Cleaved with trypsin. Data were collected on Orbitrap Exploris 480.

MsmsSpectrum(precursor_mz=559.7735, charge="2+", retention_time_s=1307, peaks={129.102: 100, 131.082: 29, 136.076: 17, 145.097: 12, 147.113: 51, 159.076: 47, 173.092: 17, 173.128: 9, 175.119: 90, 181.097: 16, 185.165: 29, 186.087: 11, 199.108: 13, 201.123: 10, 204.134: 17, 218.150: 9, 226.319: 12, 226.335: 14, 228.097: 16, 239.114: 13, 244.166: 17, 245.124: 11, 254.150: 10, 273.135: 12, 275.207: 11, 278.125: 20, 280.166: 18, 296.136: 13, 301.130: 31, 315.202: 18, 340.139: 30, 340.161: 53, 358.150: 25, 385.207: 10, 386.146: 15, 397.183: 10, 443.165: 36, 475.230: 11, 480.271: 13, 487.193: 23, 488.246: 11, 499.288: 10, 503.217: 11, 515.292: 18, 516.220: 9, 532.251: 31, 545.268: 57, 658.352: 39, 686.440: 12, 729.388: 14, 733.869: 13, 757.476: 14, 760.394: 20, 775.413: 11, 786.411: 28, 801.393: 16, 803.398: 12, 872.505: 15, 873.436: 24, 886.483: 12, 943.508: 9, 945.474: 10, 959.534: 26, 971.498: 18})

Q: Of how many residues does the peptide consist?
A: 12 residues long.

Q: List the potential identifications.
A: TGSSGALGPSER [very high]

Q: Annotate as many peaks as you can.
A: 131.082 = a2; 159.076 = b2; 175.119 = y1; 228.097 = b3-H2O; 488.246 = y4; 545.268 = y5; 658.352 = y6; 729.388 = y7; 786.411 = y8; 873.436 = y9

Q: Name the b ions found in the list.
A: b2.